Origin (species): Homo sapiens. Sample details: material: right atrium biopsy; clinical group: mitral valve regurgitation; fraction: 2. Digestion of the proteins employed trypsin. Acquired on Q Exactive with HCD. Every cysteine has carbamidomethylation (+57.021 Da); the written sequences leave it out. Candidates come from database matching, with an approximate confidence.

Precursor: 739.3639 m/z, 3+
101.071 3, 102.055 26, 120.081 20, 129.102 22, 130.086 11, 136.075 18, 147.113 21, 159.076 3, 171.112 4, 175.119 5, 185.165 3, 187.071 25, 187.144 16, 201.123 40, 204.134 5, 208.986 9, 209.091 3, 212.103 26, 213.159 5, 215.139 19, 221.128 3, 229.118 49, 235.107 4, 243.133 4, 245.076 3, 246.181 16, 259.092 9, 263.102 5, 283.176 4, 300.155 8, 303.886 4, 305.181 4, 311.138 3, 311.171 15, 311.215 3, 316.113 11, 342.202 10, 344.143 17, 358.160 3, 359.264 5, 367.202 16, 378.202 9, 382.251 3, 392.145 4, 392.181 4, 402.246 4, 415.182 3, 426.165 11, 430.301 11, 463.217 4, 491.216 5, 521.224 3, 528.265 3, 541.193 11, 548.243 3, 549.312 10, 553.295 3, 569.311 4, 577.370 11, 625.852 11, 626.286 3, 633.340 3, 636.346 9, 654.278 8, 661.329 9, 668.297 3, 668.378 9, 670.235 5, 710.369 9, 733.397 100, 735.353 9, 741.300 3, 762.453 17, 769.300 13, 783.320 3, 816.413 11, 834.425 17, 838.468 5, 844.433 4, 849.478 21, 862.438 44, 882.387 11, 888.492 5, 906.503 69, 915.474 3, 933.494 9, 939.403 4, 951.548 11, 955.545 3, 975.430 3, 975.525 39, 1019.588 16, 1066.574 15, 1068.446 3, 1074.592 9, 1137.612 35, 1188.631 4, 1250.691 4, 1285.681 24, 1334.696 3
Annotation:
mz,ion
147.113,y1+ +K
246.181,y2+ +V
359.264,y3+ +I
430.301,y4+ +A
577.370,y5+ +F
762.453,y7+ +GQ
849.478,y8+ +S
906.503,y9+ +G
1019.588,y10+ +L
1334.696,y13+ +GEE
229.118,b2+ +VE
344.143,b3+ +D
491.216,b4+ +F
654.278,b5+ +Y
769.300,b6+ +D
882.387,b7+ +I
939.403,b8+ +G
1068.446,b9+ +E
129.102,y1-H2O+
130.086,y1-NH3+
888.492,y9-H2O+
201.123,a2+
463.217,a4+
626.286,a5+
300.155,IGE internal
316.113,GEE internal
392.145,EDF internal
392.181,YDI internal
415.182,DIGE internal
426.165,DFY internal
541.193,DFYD internal
101.071,Q immonium
102.055,E immonium
120.081,F immonium
136.075,Y immonium
Ranking:
* VEDFYDIGEELGSGQFAIVK	0.99
PTMs: none
Calculated mass: 2215.0685 Da
Precursor error: +0.6 ppm
Bond coverage: 17 of 19
Source protein: Death-associated protein kinase 2 (DAPK2, Q9UIK4)
Position in protein: 19-38
Organism: Homo sapiens
Order taken from the database: V1-E2, G14-Q15